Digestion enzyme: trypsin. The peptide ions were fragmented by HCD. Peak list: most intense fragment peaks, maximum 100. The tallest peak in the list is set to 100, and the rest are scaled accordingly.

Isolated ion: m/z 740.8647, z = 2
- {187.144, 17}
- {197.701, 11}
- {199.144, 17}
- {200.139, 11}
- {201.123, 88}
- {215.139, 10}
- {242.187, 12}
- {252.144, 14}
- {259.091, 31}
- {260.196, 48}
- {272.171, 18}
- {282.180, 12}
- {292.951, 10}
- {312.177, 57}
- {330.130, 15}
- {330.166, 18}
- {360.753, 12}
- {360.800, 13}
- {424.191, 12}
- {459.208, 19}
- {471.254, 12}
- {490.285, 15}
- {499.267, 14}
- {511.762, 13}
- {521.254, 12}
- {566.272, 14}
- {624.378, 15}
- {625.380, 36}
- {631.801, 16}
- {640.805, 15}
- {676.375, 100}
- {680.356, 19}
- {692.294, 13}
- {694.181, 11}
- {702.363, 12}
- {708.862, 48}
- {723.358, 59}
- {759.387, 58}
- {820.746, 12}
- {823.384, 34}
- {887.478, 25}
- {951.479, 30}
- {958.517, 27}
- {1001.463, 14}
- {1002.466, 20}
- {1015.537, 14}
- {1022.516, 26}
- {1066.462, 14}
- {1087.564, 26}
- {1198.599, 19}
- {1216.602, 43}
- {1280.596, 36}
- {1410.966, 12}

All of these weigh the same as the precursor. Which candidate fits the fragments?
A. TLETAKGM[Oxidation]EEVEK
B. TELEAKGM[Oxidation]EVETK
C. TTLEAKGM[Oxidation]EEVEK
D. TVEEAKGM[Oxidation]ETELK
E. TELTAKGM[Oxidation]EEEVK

TVEEAKGM[Oxidation]ETELK, labeled D. The b and y ions that match come to 1 for A, 0 for B, 0 for C, 11 for D and 0 for E.

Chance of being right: 0.99
Ion assignments:
b2: 201.123
y2-H2O: 242.187
y2: 260.196
int(EEA): 330.130
b3: 330.166
b4: 459.208
y4: 490.285
y9^2: 511.762
y11-H2O^2: 631.801
y11^2: 640.805
y6-CH4SO: 702.363
prec-CH4SO^2: 708.862
y7-CH4SO: 759.387
y7: 823.384
y8-CH4SO: 887.478
y8: 951.479
y9-CH4SO: 958.517
y9: 1022.516
y10-CH4SO: 1087.564
y11-CH4SO: 1216.602
y11: 1280.596